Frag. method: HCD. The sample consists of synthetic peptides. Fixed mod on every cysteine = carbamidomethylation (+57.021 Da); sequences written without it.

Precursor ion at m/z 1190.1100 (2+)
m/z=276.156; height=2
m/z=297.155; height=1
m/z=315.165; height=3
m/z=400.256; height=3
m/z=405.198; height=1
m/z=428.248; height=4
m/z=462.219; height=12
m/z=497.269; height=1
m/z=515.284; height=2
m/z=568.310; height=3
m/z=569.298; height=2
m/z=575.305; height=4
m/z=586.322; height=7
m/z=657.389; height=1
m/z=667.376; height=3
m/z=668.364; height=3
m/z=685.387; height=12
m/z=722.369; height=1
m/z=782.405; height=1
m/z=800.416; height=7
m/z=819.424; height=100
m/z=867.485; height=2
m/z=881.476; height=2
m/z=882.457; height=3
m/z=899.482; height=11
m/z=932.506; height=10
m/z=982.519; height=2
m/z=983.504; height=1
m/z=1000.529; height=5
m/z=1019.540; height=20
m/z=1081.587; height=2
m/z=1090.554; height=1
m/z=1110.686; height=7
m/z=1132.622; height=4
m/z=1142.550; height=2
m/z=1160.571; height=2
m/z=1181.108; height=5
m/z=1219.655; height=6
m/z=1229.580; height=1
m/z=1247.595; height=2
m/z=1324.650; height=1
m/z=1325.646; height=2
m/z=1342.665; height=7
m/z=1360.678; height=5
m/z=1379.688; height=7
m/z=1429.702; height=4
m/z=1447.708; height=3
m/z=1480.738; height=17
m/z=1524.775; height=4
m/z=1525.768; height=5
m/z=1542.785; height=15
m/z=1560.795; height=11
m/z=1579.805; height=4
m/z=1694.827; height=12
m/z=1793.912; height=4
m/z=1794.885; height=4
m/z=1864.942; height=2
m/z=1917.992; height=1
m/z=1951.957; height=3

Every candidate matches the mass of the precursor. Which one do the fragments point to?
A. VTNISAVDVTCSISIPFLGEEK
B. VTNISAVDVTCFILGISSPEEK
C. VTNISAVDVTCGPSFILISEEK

The answer is A.

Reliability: very strong, 99%
What each peak is:
* 819.42 = y7
* 1019.54 = y9
* 1480.74 = y13
* 1542.79 = b15-H2O
* 1694.83 = y15
* 462.22 = y4
* 685.39 = b7
* 899.48 = b9
* 1560.80 = b15
* 932.51 = y8
* 1379.69 = y12
* 1342.67 = b13-H2O
* 800.42 = b8
* 586.32 = b6
* 1219.66 = y11
* 1360.68 = b13
* 1181.11 = precursor-H2O++
* 1000.53 = b10
* 428.25 = b4
* 1793.91 = y16
* 1579.81 = y14
* 1132.62 = y10
* 575.31 = y5
* 1429.70 = b14-H2O
* 1447.71 = b14
* 668.36 = b7-NH3
* 882.46 = b9-NH3
* 1951.96 = y18
* 400.26 = a4
* 568.31 = b6-H2O
* 315.17 = b3
* 667.38 = b7-H2O
* 515.28 = b5
* 1160.57 = b11
* 1864.94 = y17
* 276.16 = y2
* 1142.55 = b11-H2O
* 881.48 = b9-H2O
* 569.30 = b6-NH3
* 982.52 = b10-H2O
* 1247.60 = b12
* 405.20 = y3
* 1229.58 = b12-H2O
* 297.16 = b3-H2O
* 1917.99 = b18
* 782.41 = b8-H2O
* 983.50 = b10-NH3
* 497.27 = b5-H2O
* 657.39 = a7
* 722.37 = y6